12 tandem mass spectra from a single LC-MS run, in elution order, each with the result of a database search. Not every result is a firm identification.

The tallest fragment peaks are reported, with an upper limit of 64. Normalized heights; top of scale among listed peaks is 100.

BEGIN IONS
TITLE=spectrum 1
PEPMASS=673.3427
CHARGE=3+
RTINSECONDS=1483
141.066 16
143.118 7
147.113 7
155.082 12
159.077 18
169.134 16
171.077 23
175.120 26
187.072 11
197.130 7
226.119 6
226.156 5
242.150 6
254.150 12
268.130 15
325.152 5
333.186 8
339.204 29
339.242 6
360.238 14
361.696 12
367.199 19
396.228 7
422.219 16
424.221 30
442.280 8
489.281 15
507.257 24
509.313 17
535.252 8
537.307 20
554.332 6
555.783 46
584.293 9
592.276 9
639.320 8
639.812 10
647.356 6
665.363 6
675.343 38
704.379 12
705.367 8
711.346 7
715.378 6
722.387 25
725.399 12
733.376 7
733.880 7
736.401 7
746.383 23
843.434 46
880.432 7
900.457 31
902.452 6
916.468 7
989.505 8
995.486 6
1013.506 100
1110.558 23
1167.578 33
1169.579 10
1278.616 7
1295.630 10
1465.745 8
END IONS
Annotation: none made
Candidate: none found

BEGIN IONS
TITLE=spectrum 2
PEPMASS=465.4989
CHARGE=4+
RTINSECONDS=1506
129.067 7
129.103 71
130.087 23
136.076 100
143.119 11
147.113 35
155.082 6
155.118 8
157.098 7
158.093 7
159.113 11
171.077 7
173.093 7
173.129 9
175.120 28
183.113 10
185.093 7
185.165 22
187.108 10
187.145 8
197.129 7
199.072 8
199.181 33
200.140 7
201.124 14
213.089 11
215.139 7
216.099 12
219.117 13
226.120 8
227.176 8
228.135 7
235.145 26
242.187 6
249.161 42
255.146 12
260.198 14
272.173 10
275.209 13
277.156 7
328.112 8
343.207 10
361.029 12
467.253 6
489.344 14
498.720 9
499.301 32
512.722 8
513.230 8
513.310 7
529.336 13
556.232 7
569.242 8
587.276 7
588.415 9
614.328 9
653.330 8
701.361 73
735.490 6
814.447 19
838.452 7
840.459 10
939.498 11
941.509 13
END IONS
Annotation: 147.113 = y1 +K, 260.198 = y2 +L, 187.145 = y3++ +I, 840.459 = y7, 941.509 = y8 +T, 277.156 = b2 +LY, 129.103 = y1-H2O, 130.087 = y1-NH3, 242.187 = y2-H2O, 249.161 = a2, 328.112 = internal-PDD, 136.076 = Imm-Y
Candidate: LYVSPDDKTSNEHILK, highly likely
From protein: Phosphate regulating endopeptidase X-linked (PHEX, H0V779)
Residues the ladder does not order: L1-Y2, V3-K8, S10-H13

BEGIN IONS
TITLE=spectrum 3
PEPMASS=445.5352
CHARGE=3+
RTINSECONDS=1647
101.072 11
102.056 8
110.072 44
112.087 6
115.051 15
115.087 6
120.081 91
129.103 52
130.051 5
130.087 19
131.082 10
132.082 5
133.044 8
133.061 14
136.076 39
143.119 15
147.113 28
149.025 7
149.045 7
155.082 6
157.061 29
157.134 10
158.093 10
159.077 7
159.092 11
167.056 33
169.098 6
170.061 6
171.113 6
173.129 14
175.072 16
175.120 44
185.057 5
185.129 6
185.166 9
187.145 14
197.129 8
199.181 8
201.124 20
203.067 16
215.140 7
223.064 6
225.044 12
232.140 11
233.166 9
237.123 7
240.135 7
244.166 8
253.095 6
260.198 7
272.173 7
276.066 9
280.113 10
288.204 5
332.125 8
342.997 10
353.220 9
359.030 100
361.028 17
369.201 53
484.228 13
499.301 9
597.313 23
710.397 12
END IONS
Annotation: 175.120 = y1 +R, 232.140 = y2 +G, 369.201 = y3 +H, 484.228 = y4 +D, 597.313 = y5 +L, 710.397 = y6 +I, 203.067 = b2 +SD, 158.093 = y1-NH3, 185.057 = b2-H2O, 175.072 = a2, 110.072 = Imm-H, 112.087 = Imm-R-NH3, 120.081 = Imm-F, 133.044 = Imm-C(cam)
Candidate: SDDC[Carbamidomethyl]FILDHGR, almost certain
From protein: Gelsolin (GSN, H0VC89)
Residues the ladder does not order: S1-D2, D3-F5

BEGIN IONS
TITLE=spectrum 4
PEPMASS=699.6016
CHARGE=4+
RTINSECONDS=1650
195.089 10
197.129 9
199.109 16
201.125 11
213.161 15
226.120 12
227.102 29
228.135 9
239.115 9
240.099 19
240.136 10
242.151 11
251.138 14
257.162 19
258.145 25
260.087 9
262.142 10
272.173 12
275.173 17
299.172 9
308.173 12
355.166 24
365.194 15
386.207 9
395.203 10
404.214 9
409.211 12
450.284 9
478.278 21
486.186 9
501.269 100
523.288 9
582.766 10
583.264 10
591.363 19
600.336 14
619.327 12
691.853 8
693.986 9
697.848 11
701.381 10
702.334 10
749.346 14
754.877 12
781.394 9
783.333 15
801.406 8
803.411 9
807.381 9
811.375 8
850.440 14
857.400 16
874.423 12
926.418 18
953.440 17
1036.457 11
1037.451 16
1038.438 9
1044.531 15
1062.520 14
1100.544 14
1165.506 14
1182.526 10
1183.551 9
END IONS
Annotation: 275.173 = y2 +QK, 404.214 = y3 +E, 501.269 = y4 +P, 251.138 = y4++, 600.336 = y5 +V, 308.173 = b3 +LGH, 365.194 = b4 +G, 478.278 = b5 +L, 591.363 = b6 +L, 850.440 = b9 +SGD, 1100.544 = b11 +YS, 257.162 = y2-H2O, 258.145 = y2-NH3, 386.207 = y3-H2O, 803.411 = b16-NH3++, 450.284 = a5, 260.087 = internal-SGD, 486.186 = internal-PESGD
Candidate: LGHGLLSGDYSKPAPESGDGEQVPEQK, highly likely
From protein: Ubiquitin carboxyl-terminal hydrolase (USP5, H0VL76)
Residues the ladder does not order: L1-H3, S7-D9, Y10-S11, K12-Q22, Q26-K27

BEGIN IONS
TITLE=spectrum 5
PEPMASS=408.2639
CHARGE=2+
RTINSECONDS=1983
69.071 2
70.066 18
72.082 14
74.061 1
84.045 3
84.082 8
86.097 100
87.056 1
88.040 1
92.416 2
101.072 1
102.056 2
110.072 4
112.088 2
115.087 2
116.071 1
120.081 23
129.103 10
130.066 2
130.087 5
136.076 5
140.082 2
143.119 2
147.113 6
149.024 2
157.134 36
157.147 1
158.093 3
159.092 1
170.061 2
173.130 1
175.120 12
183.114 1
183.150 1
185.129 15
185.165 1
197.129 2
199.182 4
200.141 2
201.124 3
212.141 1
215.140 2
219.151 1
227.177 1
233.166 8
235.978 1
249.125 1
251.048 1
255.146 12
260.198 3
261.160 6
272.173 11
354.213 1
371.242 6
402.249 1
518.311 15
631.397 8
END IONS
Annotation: 175.120 = y1 +R, 272.173 = y2 +P, 371.242 = y3 +V, 518.311 = y4 +F, 631.397 = y5 +L, 185.129 = b2 +AL, 158.093 = y1-NH3, 255.146 = y2-NH3, 354.213 = y3-NH3, 157.134 = a2, 197.129 = internal-VP, 199.182 = internal-LL-CO, 227.177 = internal-LL, 233.166 = internal-LF-CO, 261.160 = internal-LF, 70.066 = Imm-P, 72.082 = Imm-V, 86.097 = Imm-L/I, 112.088 = Imm-R-NH3, 120.081 = Imm-F
Candidate: ALLFVPR, more likely than not

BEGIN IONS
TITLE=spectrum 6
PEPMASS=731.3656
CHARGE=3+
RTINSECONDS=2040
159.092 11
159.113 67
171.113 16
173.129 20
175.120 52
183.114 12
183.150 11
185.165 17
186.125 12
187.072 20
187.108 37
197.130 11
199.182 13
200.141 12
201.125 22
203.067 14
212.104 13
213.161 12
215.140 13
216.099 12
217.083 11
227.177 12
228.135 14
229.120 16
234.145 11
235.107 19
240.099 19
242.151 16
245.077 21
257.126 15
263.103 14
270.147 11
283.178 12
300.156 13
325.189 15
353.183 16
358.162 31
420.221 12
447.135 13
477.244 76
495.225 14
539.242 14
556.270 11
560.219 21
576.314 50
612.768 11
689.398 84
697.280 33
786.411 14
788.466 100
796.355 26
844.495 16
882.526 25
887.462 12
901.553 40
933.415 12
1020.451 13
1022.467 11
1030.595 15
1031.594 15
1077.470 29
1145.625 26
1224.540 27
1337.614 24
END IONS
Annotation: 234.145 = y2 +SK, 495.225 = y4 +C[Carbamidomethyl]T, 697.280 = y6 +SD, 796.355 = y7 +V, 933.415 = y8 +H, 1020.451 = y9 +S, 1077.470 = y10 +G, 539.242 = y10++, 1224.540 = y11 +F, 612.768 = y11++, 1337.614 = y12 +L, 187.108 = b2 +SV, 159.092 = y3-H2O++, 159.113 = a2, 300.156 = internal-LGE
Candidate: SVLGEQQILFGSHVSDC[Carbamidomethyl]TSK, almost certain
From protein: Transferrin-like domain-containing protein (Tf, H0UWJ0)
Residues the ladder does not order: S1-V2, L3-I8, S15-D16, C17-T18, S19-K20

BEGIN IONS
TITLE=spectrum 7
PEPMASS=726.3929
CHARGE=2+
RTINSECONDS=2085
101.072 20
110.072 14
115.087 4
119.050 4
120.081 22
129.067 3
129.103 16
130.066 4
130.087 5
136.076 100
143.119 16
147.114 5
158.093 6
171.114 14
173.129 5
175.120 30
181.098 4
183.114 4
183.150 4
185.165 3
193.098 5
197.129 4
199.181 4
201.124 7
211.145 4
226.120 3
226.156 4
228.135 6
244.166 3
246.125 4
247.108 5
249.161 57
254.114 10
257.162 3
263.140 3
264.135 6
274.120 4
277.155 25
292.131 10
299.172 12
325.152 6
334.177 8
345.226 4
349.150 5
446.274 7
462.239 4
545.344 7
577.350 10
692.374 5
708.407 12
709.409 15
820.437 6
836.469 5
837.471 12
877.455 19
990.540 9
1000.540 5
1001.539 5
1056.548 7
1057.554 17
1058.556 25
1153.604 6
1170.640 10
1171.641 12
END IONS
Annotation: 175.120 = y1 +R, 577.350 = y5, 692.374 = y6 +D, 820.437 = y7 +Q, 877.455 = y8 +G, 990.540 = y9 +L, 1153.604 = y10 +Y, 171.114 = b2 +AV, 299.172 = b3 +Q, 462.239 = b4 +Y, 158.093 = y1-NH3, 143.119 = a2, 334.177 = internal-YLG, 101.072 = Imm-Q, 120.081 = Imm-F, 136.076 = Imm-Y
Candidate: AVQYLGQDFAALR, almost certain
From protein: Calpain-2 catalytic subunit (CAPN2, H0VWP6)
Residues the ladder does not order: A1-V2, F9-L12

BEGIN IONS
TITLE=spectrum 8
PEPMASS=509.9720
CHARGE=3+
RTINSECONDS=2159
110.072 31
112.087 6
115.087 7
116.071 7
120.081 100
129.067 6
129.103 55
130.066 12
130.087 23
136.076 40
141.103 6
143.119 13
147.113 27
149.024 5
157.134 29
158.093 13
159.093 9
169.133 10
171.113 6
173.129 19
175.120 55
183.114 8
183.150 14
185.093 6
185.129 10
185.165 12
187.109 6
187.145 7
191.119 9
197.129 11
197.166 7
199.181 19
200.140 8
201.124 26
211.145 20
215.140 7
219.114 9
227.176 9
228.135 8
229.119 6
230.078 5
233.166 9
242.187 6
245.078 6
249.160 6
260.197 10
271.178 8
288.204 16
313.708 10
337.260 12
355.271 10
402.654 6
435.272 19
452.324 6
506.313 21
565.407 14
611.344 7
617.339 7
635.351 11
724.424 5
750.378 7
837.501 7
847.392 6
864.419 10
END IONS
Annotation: 175.120 = y1 +R, 288.204 = y2 +I, 435.272 = y3 +F, 506.313 = y4 +A, 635.351 = y5 +E, 750.378 = y6 +D, 864.419 = y7 +N, 242.187 = b2 +KL, 355.271 = b3 +L, 452.324 = b4 +P, 565.407 = b5 +L, 158.093 = y1-NH3, 271.178 = y2-NH3, 617.339 = y5-H2O, 847.392 = y7-NH3, 337.260 = b3-H2O, 169.133 = b3-H2O++, 112.087 = Imm-R-NH3, 120.081 = Imm-F
Candidate: KLLPLVNDEAFIR, almost certain
From protein: Alpha-1,4 glucan phosphorylase (PYGB, H0WCW9)
Residues the ladder does not order: K1-L2

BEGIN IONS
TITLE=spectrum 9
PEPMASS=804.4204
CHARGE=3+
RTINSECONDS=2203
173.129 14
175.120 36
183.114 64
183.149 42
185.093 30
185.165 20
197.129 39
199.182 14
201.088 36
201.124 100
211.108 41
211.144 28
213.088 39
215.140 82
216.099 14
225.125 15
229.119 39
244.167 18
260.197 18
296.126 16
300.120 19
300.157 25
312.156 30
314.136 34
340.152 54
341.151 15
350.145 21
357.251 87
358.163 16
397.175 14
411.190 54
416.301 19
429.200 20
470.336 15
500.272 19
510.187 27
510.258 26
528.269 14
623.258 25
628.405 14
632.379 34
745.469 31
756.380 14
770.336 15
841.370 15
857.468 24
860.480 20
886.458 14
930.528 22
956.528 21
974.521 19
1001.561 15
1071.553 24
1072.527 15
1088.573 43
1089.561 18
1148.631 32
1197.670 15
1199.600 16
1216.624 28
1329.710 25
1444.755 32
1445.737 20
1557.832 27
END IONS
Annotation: 260.197 = y2 +IK, 357.251 = y3 +P, 470.336 = y4 +L, 628.405 = y6 +SA, 930.528 = y9 +SNT, 1001.561 = y10 +A, 1148.631 = y11 +F, 229.119 = b2 +EV, 358.163 = b3 +E, 429.200 = b4 +A, 528.269 = b5 +V, 211.108 = b2-H2O, 340.152 = b3-H2O, 411.190 = b4-H2O, 510.258 = b5-H2O, 201.124 = a2, 500.272 = a5, 300.157 = internal-VEA, 350.145 = internal-PDH, 770.336 = internal-PDHC[Carbamidomethyl]IF
Candidate: EVEAVIPDHC[Carbamidomethyl]IFASNTSALPIK, almost certain
From protein: Trifunctional enzyme subunit alpha, mitochondrial (HADHA, H0V6P1)
Residues the ladder does not order: E1-V2, I6-I11, S14-T16, S17-A18, I21-K22

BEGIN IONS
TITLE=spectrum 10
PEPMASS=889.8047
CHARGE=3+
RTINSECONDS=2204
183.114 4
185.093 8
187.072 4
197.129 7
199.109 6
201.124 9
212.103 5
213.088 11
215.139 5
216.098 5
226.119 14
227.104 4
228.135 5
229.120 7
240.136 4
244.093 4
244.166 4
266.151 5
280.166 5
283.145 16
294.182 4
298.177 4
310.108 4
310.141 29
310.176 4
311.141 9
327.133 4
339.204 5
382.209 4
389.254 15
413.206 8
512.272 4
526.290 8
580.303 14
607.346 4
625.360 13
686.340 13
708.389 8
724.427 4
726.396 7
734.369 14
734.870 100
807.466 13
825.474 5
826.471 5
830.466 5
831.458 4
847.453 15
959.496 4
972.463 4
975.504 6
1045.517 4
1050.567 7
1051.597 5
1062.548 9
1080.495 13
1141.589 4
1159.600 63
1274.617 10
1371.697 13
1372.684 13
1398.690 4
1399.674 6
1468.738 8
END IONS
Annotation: none made
Candidate: unknown
Seems to contain ions of: FYPPDPSQLTEDITR [z=2] - 311.141 = b2, 389.254 = y3, 734.369 = y6, 847.453 = y7, 975.504 = y8, 1062.548 = y9, 1159.600 = y10, 1274.617 = y11

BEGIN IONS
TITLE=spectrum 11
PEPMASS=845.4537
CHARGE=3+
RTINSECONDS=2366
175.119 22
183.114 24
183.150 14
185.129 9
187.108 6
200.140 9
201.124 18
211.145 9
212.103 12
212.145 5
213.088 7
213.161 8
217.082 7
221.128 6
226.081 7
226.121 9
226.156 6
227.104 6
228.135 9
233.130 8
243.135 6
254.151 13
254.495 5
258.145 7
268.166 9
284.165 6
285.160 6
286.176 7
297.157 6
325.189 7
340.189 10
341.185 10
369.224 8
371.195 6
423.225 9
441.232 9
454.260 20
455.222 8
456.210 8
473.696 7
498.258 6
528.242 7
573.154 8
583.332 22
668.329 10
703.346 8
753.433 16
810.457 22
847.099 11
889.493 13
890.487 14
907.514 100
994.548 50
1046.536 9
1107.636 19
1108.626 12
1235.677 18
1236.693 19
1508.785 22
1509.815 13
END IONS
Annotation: 175.119 = y1 +R, 583.332 = y5, 753.433 = y7 +GI, 810.457 = y8 +G, 907.514 = y9 +P, 454.260 = y9++, 994.548 = y10 +S, 1107.636 = y11 +L, 1235.677 = y13 +GA, 1508.785 = y16 +GSE, 201.124 = b2 +VT, 890.487 = y9-NH3, 183.114 = b2-H2O, 254.151 = b3-H2O, 341.185 = b4-H2O, 455.222 = b5-H2O, 456.210 = b5-NH3, 183.150 = internal-PL-CO, 185.129 = internal-AL, 211.145 = internal-PL, 212.103 = internal-NP, 217.082 = internal-SE, 228.135 = internal-GGI, 243.135 = internal-LE, 258.145 = internal-LGS, 325.189 = internal-NPL, 340.189 = internal-PLE, 371.195 = internal-EGAL, 441.232 = internal-PLET
Candidate: VTASNPLETLGSEGALSPGGIASHLR, highly likely
From protein: Complement C4 (C4, P19069)
Residues the ladder does not order: V1-T2, A3-L10, G11-E13, G14-A15, G20-I21, A22-L25

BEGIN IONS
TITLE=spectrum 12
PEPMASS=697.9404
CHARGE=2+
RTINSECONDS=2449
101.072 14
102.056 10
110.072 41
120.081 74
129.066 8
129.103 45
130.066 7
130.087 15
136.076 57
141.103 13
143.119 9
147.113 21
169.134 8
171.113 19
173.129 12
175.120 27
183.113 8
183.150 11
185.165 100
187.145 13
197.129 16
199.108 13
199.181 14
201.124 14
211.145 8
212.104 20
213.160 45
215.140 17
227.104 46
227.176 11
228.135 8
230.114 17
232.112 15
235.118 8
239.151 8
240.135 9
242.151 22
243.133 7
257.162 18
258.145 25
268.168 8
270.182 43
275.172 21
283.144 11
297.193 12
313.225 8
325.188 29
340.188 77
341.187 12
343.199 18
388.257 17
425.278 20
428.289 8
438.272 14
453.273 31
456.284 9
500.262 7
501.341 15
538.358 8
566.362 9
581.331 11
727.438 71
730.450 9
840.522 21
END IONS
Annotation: 147.113 = y1 +K, 275.172 = y2 +Q, 388.257 = y3 +I, 501.341 = y4 +L, 727.438 = y6 +PE, 840.522 = y7 +L, 213.160 = b2 +VL, 270.182 = b3 +G, 129.103 = y1-H2O, 130.087 = y1-NH3, 257.162 = y2-H2O, 258.145 = y2-NH3, 185.165 = a2, 212.104 = internal-GAT-H2O, 230.114 = internal-GAT, 242.151 = internal-LGA, 340.188 = internal-LPE, 343.199 = internal-LGAT, 425.278 = internal-TLLP, 453.273 = internal-LLPE, 581.331 = internal-PELIQ, 101.072 = Imm-Q, 102.056 = Imm-E
Candidate: VLGATLLPELIQK, almost certain
From protein: Aminopeptidase (NPEPPS, H0V823)
Residues the ladder does not order: V1-L2, A4-L6, P8-E9

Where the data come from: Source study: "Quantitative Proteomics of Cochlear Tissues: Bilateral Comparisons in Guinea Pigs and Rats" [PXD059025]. Species in the dataset: Rattus norvegicus and Cavia porcellus. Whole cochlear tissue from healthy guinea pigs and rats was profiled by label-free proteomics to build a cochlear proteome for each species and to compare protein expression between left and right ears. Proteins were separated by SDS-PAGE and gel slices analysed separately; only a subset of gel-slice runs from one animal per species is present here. Whole cochlea protein extraction, SDS-PAGE separation (about 90 µg protein), in-gel trypsin digestion of gel slices; nanoLC (UltiMate 3000) on Q Exactive Orbitrap, data-dependent top-10 MS/MS, label-free. The sample: run type: fraction series; material: cochlea (whole tissue); health: healthy; extract: SDS-PAGE in-gel trypsin digest; fraction: gel slice 3. The digesting enzyme was trypsin. Setup: Q Exactive, HCD.